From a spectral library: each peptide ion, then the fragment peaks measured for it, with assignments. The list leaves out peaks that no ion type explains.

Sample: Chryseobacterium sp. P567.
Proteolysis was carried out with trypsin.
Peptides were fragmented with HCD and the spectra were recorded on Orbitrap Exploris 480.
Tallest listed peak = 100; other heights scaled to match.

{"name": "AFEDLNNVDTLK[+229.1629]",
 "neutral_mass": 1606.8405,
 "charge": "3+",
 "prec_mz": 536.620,
 "ions": [[120.080,66,"immonium F"],[189.087,4,"int DT-CO"],[191.118,62,"a2"],[199.071,4,"int DT-H2O"],[201.123,5,"int DL-CO"],[215.102,3,"int VD"],[217.082,5,"int DT"],[219.112,27,"b2"],[227.066,3,"int ED-H2O"],[228.134,4,"int LN"],[229.093,10,"int NN"],[229.117,5,"int DL"],[230.170,15,"intact tag"],[245.076,7,"int ED"],[245.183,2,"y2 2+"],[249.123,3,"int FE-CO"],[277.118,4,"int FE"],[328.161,3,"int NNV"],[340.150,4,"int EDL-H2O"],[342.177,3,"int LNN"],[343.161,3,"int DLN"],[348.155,4,"b3"],[358.161,3,"int EDL"],[376.275,100,"y1"],[392.145,7,"int FED"],[445.171,2,"b4-H2O"],[457.203,3,"int DLNN"],[463.181,14,"b4"],[489.359,44,"y2"],[548.270,5,"a5"],[572.398,2,"y3-H2O"],[576.266,5,"b5"],[590.406,44,"y3"],[687.422,25,"y4-H2O"],[690.308,4,"b6"],[705.433,71,"y4"],[786.491,4,"y5-H2O"],[787.324,6,"b7-NH3"],[804.352,6,"b7"],[804.497,4,"y5"],[900.532,2,"y6-H2O"]]}
Est. probability: 0.99

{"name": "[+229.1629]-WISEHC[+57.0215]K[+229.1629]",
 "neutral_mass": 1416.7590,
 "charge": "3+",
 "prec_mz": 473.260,
 "ions": [[110.071,100,"immonium H"],[133.043,4,"immonium C(cam)"],[159.092,1,"immonium W"],[230.170,32,"intact tag"],[249.098,3,"int EH-H2O"],[267.109,2,"int EH"],[298.096,2,"int HC[+57.0215]"],[337.186,19,"y3 2+"],[376.276,32,"y1"],[388.255,4,"a1"],[392.702,2,"y4-H2O 2+"],[416.250,16,"b1"],[432.730,2,"b5-H2O 2+"],[441.737,7,"b5 2+"],[445.224,2,"y5 2+"],[467.257,4,"p-H2O 3+"],[501.338,3,"a2"],[501.766,3,"y6 2+"],[519.284,1,"y2-NH3"],[529.334,17,"b2"],[536.306,70,"y2"],[588.372,2,"a3"],[598.355,8,"b3-H2O"],[616.365,20,"b3"],[673.365,9,"y3"],[717.413,15,"a4"],[727.398,9,"b4-H2O"],[745.408,41,"b4"],[802.409,2,"y4"],[854.475,2,"a5"],[882.464,2,"b5"],[889.438,5,"y5"],[1002.520,1,"y6"]]}
Est. probability: 0.99

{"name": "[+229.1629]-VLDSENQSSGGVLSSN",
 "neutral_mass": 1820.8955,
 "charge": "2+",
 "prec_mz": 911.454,
 "ions": [[133.061,88,"y1"],[147.076,10,"int SS-CO"],[175.071,15,"int SS"],[183.112,11,"int LS-H2O"],[201.124,13,"int LS"],[203.067,18,"y2-NH3"],[214.119,20,"int GGV"],[220.093,73,"y2"],[230.170,30,"intact tag"],[243.109,10,"int NQ"],[289.114,36,"y3-H2O"],[301.151,12,"int SGGV"],[301.243,11,"a1"],[307.124,25,"y3"],[329.239,27,"b1"],[402.200,12,"y4-H2O"],[420.209,21,"y4"],[442.323,30,"b2"],[557.350,100,"b3"],[644.383,30,"b4"],[745.431,16,"a5"],[773.422,86,"b5"],[887.466,82,"b6"],[987.532,16,"a7"],[997.511,9,"b7-H2O"],[1015.523,98,"b7"],[1084.540,25,"b8-H2O"],[1102.555,43,"b8"],[1161.596,10,"a9"],[1171.575,14,"b9-H2O"],[1189.588,27,"b9"],[1246.610,21,"b10"],[1286.608,16,"b11-NH3"],[1303.630,98,"b11"],[1374.710,27,"a12"],[1385.681,9,"b12-NH3"],[1402.698,48,"b12"]]}
Est. probability: 0.99

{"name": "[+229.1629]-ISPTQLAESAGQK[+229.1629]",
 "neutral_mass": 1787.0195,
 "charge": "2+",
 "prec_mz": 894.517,
 "ions": [[230.170,100,"intact tag"],[315.259,32,"a1"],[327.167,3,"int PTQ"],[343.254,53,"b1"],[376.276,35,"y1"],[402.291,7,"a2"],[412.278,3,"b2-H2O"],[414.200,4,"int SPTQ"],[430.286,53,"b2"],[504.334,8,"y2"],[561.356,32,"y3"],[628.386,8,"b4"],[632.393,18,"y4"],[679.880,3,"y11 2+"],[719.424,34,"y5"],[728.449,7,"a5"],[756.443,18,"b5"],[830.464,4,"y6-H2O"],[841.530,6,"a6"],[848.465,22,"y6"],[869.528,20,"b6"],[885.516,15,"p-H2O 2+"],[919.502,32,"y7"],[940.566,15,"b7"],[1032.586,18,"y8"],[1069.608,17,"b8"],[1143.630,3,"y9-NH3"],[1156.641,8,"b9"],[1160.648,7,"y9"],[1227.676,8,"b10"],[1261.704,4,"y10"],[1284.699,6,"b11"],[1358.745,39,"y11"],[1412.761,7,"b12"],[1445.780,38,"y12"]]}
Est. probability: 0.99

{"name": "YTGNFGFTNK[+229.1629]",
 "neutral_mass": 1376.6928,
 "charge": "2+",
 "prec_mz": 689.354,
 "ions": [[120.081,37,"immonium F"],[136.076,47,"immonium Y"],[159.076,5,"int TG"],[172.072,11,"int GN"],[205.097,4,"int FG"],[230.170,50,"intact tag"],[234.124,7,"int NF-CO"],[237.123,29,"a2"],[247.107,9,"b2-H2O"],[262.119,6,"int NF"],[265.118,21,"b2"],[273.119,16,"int TGN"],[304.129,10,"b3-H2O"],[319.140,8,"int GNF"],[376.162,3,"int GNFG"],[376.276,33,"y1"],[389.227,3,"y5-H2O 2+"],[408.188,4,"a4"],[419.156,6,"b4-NH3"],[420.188,5,"int TGNF"],[436.182,8,"b4"],[473.292,5,"y2-NH3"],[490.319,47,"y2"],[555.255,4,"a5"],[573.359,3,"y3-H2O"],[574.336,5,"y3-NH3"],[583.251,4,"b5"],[591.366,82,"y3"],[738.434,41,"y4"],[777.445,6,"y5-H2O"],[778.431,5,"y5-NH3"],[795.455,100,"y5"],[942.523,29,"y6"],[1056.569,4,"y7"],[1096.564,5,"y8-NH3"],[1113.588,12,"y8"]]}
Est. probability: 0.99